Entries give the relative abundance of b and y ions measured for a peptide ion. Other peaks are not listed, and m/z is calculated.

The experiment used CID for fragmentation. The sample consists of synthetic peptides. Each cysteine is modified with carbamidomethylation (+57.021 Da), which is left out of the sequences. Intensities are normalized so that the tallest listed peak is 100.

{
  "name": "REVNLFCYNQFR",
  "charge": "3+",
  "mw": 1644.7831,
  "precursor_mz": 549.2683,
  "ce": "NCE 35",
  "MZ": [175.119, 225.627, 282.648, 306.677, 322.187, 364.180, 380.211, 385.219, 444.195, 450.246, 460.226, 499.262, 517.729, 564.289, 574.271, 598.779, 612.346, 631.293, 662.809, 727.352, 736.343, 759.415, 887.383, 919.445, 1034.451, 1082.509],
  "intensity": [4, 1, 4, 7, 24, 25, 48, 2, 59, 14, 55, 16, 16, 35, 3, 14, 94, 1, 25, 100, 22, 40, 75, 13, 4, 3],
  "annotation": ["y(1)", "y(3)²⁺", "y(4)²⁺", "b(5)²⁺", "y(2)", "y(5)²⁺", "b(6)²⁺", "b(3)", "y(6)²⁺", "y(3)", "b(7)²⁺", "b(4)", "y(7)²⁺", "y(4)", "y(8)²⁺", "b(9)²⁺", "b(5)", "y(9)²⁺", "b(10)²⁺", "y(5)", "b(11)²⁺", "b(6)", "y(6)", "b(7)", "y(7)", "b(8)"]
}

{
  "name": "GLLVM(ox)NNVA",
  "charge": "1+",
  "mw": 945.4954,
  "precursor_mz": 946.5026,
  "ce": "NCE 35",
  "MZ": [530.301, 564.245, 644.344, 663.313, 758.387, 776.397, 857.455],
  "intensity": [8, 12, 4, 12, 13, 21, 100],
  "annotation": ["b(5)", "y(5)", "b(6)", "y(6)", "b(7)", "y(7)", "b(8)"]
}

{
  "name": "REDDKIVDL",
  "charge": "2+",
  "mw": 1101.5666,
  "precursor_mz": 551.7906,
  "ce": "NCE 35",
  "MZ": [247.129, 286.151, 322.654, 346.197, 379.196, 401.178, 428.730, 459.281, 473.740, 486.243, 516.205, 587.376, 644.300, 702.403, 757.384, 817.430, 856.452, 971.479],
  "intensity": [16, 3, 12, 9, 16, 20, 70, 3, 2, 100, 28, 10, 27, 10, 28, 1, 27, 2],
  "annotation": ["y(2)", "b(2)", "b(5)²⁺", "y(3)", "b(6)²⁺", "b(3)", "b(7)²⁺", "y(4)", "y(8)²⁺", "b(8)²⁺", "b(4)", "y(5)", "b(5)", "y(6)", "b(6)", "y(7)", "b(7)", "b(8)"]
}